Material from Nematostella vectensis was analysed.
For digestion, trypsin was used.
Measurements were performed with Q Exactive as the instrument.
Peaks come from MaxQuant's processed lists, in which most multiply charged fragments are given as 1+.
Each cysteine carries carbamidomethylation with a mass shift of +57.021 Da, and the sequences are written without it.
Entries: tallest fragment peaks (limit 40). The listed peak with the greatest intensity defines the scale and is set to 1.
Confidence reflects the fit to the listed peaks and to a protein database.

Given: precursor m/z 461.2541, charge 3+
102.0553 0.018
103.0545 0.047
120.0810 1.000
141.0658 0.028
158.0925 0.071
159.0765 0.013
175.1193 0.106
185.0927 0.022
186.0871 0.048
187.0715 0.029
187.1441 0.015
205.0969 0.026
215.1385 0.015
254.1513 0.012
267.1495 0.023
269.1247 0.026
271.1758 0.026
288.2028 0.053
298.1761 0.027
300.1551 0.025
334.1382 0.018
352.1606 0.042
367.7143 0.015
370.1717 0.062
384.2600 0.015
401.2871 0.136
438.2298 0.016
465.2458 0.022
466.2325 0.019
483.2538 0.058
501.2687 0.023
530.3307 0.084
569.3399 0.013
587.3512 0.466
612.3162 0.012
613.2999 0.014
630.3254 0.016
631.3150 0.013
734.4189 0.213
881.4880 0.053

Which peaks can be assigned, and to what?
y1 (175.1193), y2 (288.2028), y3 (401.2871), y4 (530.3307), y5 (587.3512), y6 (734.4189), y6^2 (367.7143), y7 (881.4880), b2 (186.0871), b5 (501.2687), y2-17 (271.1758), y3-17 (384.2600), y5-18 (569.3399), b3-18 (269.1247), b4-18 (370.1717), b5-18 (483.2538), b6-18 (630.3254), b6-17 (631.3150), a2 (158.0925), GE-28 internal (159.0765), GE internal (187.0715), TL-28 internal (187.1441), FG internal (205.0969), TL internal (215.1385), GEL internal (300.1551), FGE internal (334.1382), immonium E (102.0553), immonium F (120.0810)

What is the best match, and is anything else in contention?
NATTLFFGELLR, 99%

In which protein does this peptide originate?
4Fe-4S ferredoxin-type domain-containing protein (NEMVEDRAFT_v1g111058, A7SAJ7), residues 27 to 38.

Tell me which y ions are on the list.
y1, y2, y3, y4, y5, y6 and y7.

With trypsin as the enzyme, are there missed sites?
The peptide contains none.